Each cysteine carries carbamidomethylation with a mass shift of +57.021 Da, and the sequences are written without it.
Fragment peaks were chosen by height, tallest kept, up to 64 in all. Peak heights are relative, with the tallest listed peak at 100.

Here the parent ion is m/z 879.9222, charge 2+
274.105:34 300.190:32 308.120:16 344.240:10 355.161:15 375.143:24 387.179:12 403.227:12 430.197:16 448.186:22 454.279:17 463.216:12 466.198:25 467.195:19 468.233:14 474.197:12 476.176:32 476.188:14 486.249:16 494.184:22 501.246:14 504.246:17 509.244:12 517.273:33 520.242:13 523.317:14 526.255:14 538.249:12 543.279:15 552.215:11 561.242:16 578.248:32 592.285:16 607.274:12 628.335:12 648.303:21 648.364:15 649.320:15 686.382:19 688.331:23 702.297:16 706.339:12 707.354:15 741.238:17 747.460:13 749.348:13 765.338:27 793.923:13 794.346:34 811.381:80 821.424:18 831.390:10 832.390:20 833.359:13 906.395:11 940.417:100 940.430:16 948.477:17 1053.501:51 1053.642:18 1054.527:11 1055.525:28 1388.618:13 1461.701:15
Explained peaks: y4 = 403.23, y5 +N = 517.27, y6 +M = 648.30, y7 +Y = 811.38, y8 +E = 940.42, y9 +L = 1053.50, y12 +DGY = 1388.62, b3 +VIS = 300.19, b5 +AD = 486.25, b6 +G = 543.28, b7 +Y = 706.34, b9 +LE = 948.48, y7-17 = 794.35, y14-17^2 = 765.34, b7-18 = 688.33, internal SAD = 274.11, internal GYLE = 463.22
Possible peptides:
1. VISADGYLEYMNAQGK [high]
Chemical formula: C77H119N19O26S | Monoisotopic mass: 1757.8294 Da | Error: +0.2 ppm | Bonds covered: 10 of 15 | Protein: histidine kinase (CCNA_02637, A0A0H3CB45) | Residues: 31-46 | Observed mass: 1757.830 Da | Order not fixed by the main ion series: V1-S3, A13-K16

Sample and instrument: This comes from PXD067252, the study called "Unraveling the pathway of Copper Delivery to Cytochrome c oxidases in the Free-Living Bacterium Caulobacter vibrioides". Sample species: Caulobacter vibrioides NA1000. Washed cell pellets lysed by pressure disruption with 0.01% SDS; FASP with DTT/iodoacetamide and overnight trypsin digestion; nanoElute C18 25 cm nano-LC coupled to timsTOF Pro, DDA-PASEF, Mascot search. The sample: strain: NA1000; material: whole cells. The digesting enzyme was trypsin. The mass spectrometer was timsTOF Pro.